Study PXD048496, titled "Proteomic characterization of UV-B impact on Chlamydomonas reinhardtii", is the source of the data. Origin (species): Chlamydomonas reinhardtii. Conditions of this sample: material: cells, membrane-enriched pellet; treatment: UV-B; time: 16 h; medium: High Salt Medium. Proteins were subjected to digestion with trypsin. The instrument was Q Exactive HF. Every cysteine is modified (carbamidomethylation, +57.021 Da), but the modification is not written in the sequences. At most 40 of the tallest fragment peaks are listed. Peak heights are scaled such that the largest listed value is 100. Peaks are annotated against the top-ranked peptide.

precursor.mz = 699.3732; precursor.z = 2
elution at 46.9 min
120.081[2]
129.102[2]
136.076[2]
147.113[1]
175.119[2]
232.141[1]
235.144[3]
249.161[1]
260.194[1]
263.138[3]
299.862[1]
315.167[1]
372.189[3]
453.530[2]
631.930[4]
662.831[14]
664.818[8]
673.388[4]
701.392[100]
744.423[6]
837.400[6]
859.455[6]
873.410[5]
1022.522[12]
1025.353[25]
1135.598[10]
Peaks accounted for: 175.119 y1; 673.388 y7; 744.423 y8; 859.455 y9; 1022.522 y10; 1135.598 y11; 263.138 b2; 235.144 a2; 136.076 imm Y
Candidates:
1) VYLYDAASGAVLR (firm, 99%)
PTMs: none; Monoisotopic mass: 1396.7351 Da; Precursor error: -2.3 ppm; Matched intensity: 21%; Bonds covered: 6 of 12; Residues whose order the peaks leave open: V1-Y2, A7-L12